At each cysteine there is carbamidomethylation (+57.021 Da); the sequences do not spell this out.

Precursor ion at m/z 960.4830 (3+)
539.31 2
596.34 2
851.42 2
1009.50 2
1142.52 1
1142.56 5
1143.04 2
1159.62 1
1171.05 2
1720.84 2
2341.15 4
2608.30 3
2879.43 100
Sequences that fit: {"GLTGPIGPP[Oxidation]GPAGAPGDKGEAGPSGPP[Oxidation]GPTGAR": "very low"}
Precursor neutral mass: 2878.427 Da
Ion assignments: 539.31 -> b6, 596.34 -> b7, 1009.50 -> y11, 1142.56 -> y26^2, 1159.62 -> b14, 1171.05 -> y27^2, 1720.84 -> y19, 2341.15 -> y27, 2608.30 -> y30

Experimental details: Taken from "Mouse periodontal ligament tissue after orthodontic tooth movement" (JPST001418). Origin (species): Mus musculus. Digest: trypsin. Tandem mass spectra were obtained on TripleTOF 5600.